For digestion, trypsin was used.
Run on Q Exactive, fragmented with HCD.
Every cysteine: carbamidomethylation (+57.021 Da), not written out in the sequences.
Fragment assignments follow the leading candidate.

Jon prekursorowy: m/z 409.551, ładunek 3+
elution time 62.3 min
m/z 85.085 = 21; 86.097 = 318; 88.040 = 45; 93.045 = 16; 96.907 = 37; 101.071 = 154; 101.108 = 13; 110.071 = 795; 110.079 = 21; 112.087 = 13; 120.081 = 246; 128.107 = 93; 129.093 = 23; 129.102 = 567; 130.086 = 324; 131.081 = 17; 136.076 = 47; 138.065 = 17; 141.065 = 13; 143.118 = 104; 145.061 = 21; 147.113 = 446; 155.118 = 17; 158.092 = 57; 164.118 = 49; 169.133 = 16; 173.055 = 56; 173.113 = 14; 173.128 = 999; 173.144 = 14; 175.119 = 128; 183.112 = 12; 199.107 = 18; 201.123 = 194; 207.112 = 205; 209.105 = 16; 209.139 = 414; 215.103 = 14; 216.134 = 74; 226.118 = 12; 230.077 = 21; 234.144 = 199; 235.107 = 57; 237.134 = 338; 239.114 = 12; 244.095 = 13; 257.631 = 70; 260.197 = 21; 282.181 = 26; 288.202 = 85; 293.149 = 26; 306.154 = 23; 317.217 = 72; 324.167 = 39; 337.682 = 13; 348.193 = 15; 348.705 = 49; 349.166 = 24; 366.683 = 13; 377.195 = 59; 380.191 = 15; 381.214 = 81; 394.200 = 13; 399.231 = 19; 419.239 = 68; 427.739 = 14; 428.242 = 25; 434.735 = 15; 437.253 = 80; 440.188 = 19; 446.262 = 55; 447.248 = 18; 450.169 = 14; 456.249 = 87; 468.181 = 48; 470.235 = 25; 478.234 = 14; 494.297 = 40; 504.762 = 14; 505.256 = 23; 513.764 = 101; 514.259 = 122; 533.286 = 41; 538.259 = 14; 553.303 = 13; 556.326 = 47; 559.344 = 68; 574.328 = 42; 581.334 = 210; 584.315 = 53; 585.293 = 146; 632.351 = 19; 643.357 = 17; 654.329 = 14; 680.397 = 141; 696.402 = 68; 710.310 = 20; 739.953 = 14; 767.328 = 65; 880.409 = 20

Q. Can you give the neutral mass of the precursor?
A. Using (m/z − 1.00728) × 3, the mass is 1225.631 Da.

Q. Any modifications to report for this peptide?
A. No, there is none to report.

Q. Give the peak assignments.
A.
173.128 a2
110.071 imm H
129.102 y1-H2O
147.113 y1
130.086 y1-NH3
86.097 imm L/I
201.123 b2
513.764 y10 2+
456.249 y9 2+
317.217 y3
696.402 y6
559.344 y5
173.055 int. DG
446.262 y4
348.705 y6 2+
88.040 imm D
230.077 int. DGG
145.061 int. DG-CO
260.197 y2
399.231 y7 2+
447.248 y9-H2O 2+
380.191 int. HLE
504.762 y10-H2O 2+
427.739 y8 2+
215.103 int. VD
101.108 imm K
239.114 int. TH
183.112 b2-H2O

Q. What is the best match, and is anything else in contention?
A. TVDGGTHLEGLK (confident, 99%)
Apparently also in the isolation window: HVSLFSK/2 at m/z 409.23, with y2 234.144, b2 237.134, b3 324.167, y3 381.214, b4 437.253, y4 494.297, b5 584.315, y6 680.397